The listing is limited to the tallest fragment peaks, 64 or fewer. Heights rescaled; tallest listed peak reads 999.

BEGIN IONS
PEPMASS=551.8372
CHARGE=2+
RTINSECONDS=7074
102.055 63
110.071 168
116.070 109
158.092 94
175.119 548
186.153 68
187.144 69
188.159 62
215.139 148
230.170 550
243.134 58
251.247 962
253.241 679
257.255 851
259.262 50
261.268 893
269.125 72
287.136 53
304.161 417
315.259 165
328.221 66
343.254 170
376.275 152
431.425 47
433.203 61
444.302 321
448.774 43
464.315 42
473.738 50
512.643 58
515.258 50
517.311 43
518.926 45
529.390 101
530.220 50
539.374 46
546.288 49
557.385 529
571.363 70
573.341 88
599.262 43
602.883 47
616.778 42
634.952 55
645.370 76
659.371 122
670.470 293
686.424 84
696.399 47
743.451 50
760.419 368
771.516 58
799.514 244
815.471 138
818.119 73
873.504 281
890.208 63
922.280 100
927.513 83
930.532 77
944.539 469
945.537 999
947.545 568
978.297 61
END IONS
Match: [TMT6plex]-ITLLEER
How sure: high, 98%
Mods: a TMT 6/10/11-plex tag on the N-terminus | Intensity explained: 34% | Cleavages seen: 6 of 6 | Protein's organism: Mytilus galloprovincialis | Residues the ladder does not order: none
Matched peaks:
y1 175.119
y2 304.161
y3 433.203
y4 546.288
y5 659.371
y6 760.419
b1 343.254
b2 444.302
b3 557.385
b4 670.470
b5 799.514
y1-NH3 158.092
y2-NH3 287.136
b3-H2O 539.374
a1 315.259
a3 529.390
a5 771.516
TLL internal 328.221
E immonium 102.055
cleaved tag 230.170

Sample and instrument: Biological source: Mytilus galloprovincialis. Conditions of this sample: run type: fraction series; material: gills; mixed conditions: control, solvent control (acetone) and TDCPP 10 µg/L at 7 and 28 days; extract: high pH reversed-phase peptide fraction; fraction: fraction 4. Digestion of the proteins employed trypsin. Instrument for these spectra: LTQ Orbitrap Elite.